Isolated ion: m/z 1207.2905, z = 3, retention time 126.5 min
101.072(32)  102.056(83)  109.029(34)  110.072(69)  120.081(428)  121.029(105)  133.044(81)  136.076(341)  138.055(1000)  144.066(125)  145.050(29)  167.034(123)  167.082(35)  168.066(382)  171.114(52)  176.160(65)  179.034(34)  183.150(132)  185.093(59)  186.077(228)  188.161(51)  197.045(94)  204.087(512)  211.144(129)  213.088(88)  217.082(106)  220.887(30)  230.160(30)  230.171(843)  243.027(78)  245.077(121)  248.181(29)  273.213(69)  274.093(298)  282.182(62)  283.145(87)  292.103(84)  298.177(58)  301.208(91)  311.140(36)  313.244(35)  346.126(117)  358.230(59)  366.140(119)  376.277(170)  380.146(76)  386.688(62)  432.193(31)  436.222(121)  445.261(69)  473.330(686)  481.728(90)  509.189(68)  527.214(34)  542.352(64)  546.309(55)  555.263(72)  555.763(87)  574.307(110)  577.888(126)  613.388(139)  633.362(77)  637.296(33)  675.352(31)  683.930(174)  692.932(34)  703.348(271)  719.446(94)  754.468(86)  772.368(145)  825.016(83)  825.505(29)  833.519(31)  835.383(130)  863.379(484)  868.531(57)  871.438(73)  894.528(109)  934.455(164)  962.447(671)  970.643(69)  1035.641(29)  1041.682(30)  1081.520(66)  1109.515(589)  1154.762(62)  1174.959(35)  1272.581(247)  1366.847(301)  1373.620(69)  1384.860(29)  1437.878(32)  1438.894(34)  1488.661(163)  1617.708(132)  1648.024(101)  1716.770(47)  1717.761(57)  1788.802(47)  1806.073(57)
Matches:
  [+229.1629]-AGSEEC[+57.0215]VFYTDEVASPLAPDLAK[+229.1629]AS[+79.9663]PK[+229.1629] - near certain, 99%
Chemical formula: C149[13C]12H255N33[15N]3O53PS
Monoisotopic mass: 3618.8137 Da
Precursor error: +9.9 ppm
Bond coverage: 15 of 26
Source protein: Protein MTSS 2 (Mtss2, Q6P9S0)
Location: 573-599
Protein's organism: Mus musculus
Precursor neutral mass: 3618.850 Da
Fragment annotation:
- 376.277: y1 +K[+229.1629]
- 473.330: y2 +P
- 301.208: b1 +[+229.1629]-A
- 358.230: b2 +G
- 445.261: b3 +S
- 574.307: b4 +E
- 703.348: b5 +E
- 863.379: b6 +C[+57.0215]
- 962.447: b7 +V
- 1109.515: b8 +F
- 1272.581: b9 +Y
- 1373.620: b10 +T
- 1488.661: b11 +D
- 1617.708: b12 +E
- 1716.770: b13 +V
- 542.352: y3-H3PO4
- 613.388: y4-H3PO4
- 970.643: y5-H3PO4
- 1041.682: y6-H3PO4
- 1154.762: y7-H3PO4
- 577.888: y7-H3PO4++
- 1366.847: y9-H3PO4
- 683.930: y9-H3PO4++
- 1437.878: y10-H3PO4
- 719.446: y10-H3PO4++
- 1648.024: y12-H3PO4
- 273.213: a1
- 546.309: a4
- 675.352: a5
- 835.383: a6
- 934.455: a7
- 1081.520: a8
- 167.082: int(SP-H2O)
- 171.114: int(VA)
- 183.150: int(PL-CO)
- 185.093: int(SP)
- 211.144: int(PL)
- 213.088: int(PD)
- 217.082: int(SE)
- 245.077: int(DE)
- 282.182: int(PLA)
- 283.145: int(FY-CO)
- 298.177: int(SPL)
- 311.140: int(FY)
- 346.126: int(SEE)
- 380.146: int(YTD)
- 509.189: int(YTDE)
- 527.214: int(FYTD)
- 754.468: int(PDLAK[+229.1629])
- 825.505: int(PDLAK[+229.1629]A)
- 102.056: imm(E)
- 120.081: imm(F)
- 133.044: imm(C(cam))
- 136.076: imm(Y)
- 230.171: cleaved tag
- 1717.761: b13 13C

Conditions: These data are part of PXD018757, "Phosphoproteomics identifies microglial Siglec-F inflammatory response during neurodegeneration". Sample source (organism): Mus musculus. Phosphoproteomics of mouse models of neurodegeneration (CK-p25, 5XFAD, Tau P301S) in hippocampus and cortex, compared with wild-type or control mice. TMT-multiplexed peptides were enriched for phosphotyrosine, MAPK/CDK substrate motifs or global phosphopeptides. Recorded for this sample: method: TMT labelled, phosphopeptide enrichment, LC-MS/MS. Protein digestion was performed with trypsin. Method used for fragmentation: HCD.